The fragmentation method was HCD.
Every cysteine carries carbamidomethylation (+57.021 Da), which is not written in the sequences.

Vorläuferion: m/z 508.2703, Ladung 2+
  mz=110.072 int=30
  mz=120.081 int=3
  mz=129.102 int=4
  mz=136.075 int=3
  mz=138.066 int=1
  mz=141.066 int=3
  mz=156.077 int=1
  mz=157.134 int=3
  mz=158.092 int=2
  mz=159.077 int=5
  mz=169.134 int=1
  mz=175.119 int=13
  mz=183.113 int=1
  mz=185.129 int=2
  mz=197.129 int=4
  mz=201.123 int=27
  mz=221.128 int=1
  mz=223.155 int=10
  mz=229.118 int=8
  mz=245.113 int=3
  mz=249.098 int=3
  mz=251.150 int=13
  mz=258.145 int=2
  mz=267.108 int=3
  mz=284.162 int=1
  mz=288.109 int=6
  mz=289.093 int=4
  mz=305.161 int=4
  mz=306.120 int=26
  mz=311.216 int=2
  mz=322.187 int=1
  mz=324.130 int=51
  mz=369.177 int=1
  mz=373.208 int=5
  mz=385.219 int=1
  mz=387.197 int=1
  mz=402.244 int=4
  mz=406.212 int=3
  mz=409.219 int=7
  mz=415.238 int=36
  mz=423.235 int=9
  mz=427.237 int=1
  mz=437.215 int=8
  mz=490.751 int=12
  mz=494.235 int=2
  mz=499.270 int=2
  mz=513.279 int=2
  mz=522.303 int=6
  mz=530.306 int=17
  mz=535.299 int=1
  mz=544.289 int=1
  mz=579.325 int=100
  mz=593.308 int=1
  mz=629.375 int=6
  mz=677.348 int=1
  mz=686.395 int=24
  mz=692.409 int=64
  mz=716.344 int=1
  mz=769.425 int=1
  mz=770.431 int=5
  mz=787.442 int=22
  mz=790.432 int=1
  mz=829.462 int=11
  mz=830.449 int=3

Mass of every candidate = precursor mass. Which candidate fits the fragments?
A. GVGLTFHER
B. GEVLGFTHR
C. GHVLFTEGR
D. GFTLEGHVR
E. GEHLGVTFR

Answer: E

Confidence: 0.99
Labelled peaks: 110.072 is immonium H, 120.081 is immonium F, 158.092 is y1-NH3+, 159.077 is a2+, 175.119 is y1+, 183.113 is int. VT-H2O, 201.123 is int. VT, 223.155 is int. HL-CO, 249.098 is int. EH-H2O, 251.150 is int. HL, 258.145 is int. GVT, 267.108 is int. EH, 305.161 is y2-NH3+, 306.120 is b3-H2O+, 322.187 is y2+, 324.130 is b3+, 406.212 is y3-NH3+, 409.219 is a4+, 415.238 is y7++, 423.235 is y3+, 437.215 is b4+, 494.235 is b5+, 499.270 is p-H2O++, 522.303 is y4+, 579.325 is y5+, 593.308 is b6+, 692.409 is y6+, 829.462 is y7+